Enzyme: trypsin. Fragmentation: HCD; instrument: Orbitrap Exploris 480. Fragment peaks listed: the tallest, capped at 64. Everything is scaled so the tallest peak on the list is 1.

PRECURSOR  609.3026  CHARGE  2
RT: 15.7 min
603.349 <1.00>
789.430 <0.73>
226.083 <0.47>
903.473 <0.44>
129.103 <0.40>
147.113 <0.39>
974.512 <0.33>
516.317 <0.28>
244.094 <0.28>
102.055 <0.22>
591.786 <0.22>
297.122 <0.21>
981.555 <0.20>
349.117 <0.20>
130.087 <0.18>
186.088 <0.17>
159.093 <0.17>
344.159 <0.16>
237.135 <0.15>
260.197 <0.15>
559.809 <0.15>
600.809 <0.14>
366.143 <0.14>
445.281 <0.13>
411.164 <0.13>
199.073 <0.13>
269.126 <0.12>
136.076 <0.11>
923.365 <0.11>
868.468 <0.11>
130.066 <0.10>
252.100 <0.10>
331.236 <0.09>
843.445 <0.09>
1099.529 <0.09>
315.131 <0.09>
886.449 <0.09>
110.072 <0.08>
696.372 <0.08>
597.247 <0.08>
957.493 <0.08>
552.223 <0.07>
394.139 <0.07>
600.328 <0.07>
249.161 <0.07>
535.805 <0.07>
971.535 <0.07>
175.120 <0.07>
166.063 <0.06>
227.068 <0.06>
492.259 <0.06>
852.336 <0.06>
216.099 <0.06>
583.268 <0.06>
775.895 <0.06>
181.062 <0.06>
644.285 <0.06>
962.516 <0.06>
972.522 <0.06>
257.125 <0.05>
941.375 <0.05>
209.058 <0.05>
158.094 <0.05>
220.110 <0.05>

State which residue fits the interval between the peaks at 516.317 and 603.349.
A difference of 87.032 is observed; it matches serine (S), residue mass 87.032.

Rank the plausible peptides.
1. ENANWSANAIK - almost certain, 99%

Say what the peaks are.
147.113 → y1
260.197 → y2
331.236 → y3
445.281 → y4
516.317 → y5
603.349 → y6
789.430 → y7
903.473 → y8
974.512 → y9
244.094 → b2
315.131 → b3
129.103 → y1-H2O
130.087 → y1-NH3
886.449 → y8-NH3
957.493 → y9-NH3
226.083 → b2-H2O
227.068 → b2-NH3
297.122 → b3-H2O
411.164 → b4-H2O
597.247 → b5-H2O
941.375 → b9-NH3
102.055 → a1
216.099 → a2
158.094 → int NA-CO
186.088 → int NA
257.125 → int ANA
344.159 → int SANA
159.093 → imm W

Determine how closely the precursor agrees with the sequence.
Taking 609.2991 as the calculated m/z, the error equals +5.7 ppm.

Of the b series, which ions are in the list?
b2 and b3.

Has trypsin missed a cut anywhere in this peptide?
There are none.

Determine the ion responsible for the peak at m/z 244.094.
Ion: b2. m/z: 244.094. Corresponds to the first 2 residues (EN), charge 1+.